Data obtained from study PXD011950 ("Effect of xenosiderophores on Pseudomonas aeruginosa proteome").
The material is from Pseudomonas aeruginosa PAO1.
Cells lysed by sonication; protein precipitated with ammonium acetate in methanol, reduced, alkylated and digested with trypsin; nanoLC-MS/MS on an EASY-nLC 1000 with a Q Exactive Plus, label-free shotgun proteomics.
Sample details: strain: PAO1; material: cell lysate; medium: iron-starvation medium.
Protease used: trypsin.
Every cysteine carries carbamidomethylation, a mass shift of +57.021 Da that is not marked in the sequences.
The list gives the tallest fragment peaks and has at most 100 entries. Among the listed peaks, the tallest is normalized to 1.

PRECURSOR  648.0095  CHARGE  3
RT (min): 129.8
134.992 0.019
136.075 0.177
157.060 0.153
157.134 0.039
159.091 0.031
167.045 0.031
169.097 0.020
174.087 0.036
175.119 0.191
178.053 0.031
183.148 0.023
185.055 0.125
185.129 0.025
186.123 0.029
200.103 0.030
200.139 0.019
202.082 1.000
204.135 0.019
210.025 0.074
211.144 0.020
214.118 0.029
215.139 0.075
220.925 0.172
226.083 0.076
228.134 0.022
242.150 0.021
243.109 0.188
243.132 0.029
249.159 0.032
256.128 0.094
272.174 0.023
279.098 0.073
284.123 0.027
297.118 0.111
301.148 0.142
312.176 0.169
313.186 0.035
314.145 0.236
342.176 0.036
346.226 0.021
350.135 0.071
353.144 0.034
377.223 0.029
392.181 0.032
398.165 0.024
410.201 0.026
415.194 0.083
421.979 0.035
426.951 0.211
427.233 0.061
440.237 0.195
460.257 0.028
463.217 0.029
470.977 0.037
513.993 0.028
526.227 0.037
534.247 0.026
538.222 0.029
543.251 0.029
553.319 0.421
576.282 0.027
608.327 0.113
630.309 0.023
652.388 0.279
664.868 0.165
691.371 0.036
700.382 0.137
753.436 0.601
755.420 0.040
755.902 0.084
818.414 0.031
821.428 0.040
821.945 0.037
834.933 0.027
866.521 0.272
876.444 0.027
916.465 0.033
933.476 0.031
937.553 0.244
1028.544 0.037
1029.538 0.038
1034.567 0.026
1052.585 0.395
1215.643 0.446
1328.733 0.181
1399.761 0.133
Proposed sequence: SNVNQALYDALTVLQHR
ID confidence: almost certain
Modified residues: none
Molecular formula: C84H136N26O27
Theoretical neutral mass: 1941.0068 Da
Intensity explained: 79%
Backbone bonds with an ion: 15 of 16
Protein: Amidophosphoribosyltransferase (purF, Q51342)
Position in protein: 11-27
Stretches of unproven order: S1-N2
Annotated peaks:
immonium Y: 136.075
int(AL-CO): 157.134
a2: 174.087
y1: 175.119
b2-NH3: 185.055
int(AL): 185.129
int(NV-CO): 186.123
int(QA): 200.103
b2: 202.082
int(NV): 214.118
int(LT): 215.139
int(LQ): 242.150
int(NQ): 243.109
int(YD): 279.098
b3-NH3: 284.123
b3: 301.148
y2: 312.176
int(QAL): 313.186
int(NQA): 314.145
int(VNQ): 342.176
int(YDA): 350.135
y6++: 377.223
int(LYD): 392.181
b4-NH3: 398.165
b4: 415.194
int(NQAL): 427.233
y3: 440.237
int(ALYD): 463.217
b5-NH3: 526.227
b5: 543.251
y4: 553.319
y10++: 608.327
y5: 652.388
y11++: 664.868
y12-H2O++: 691.371
y12++: 700.382
y6: 753.436
y13-H2O++: 755.420
y13-NH3++: 755.902
y14++: 821.428
y7: 866.521
y8: 937.553
y9-H2O: 1034.567
y9: 1052.585
y10: 1215.643
y11: 1328.733
y12: 1399.761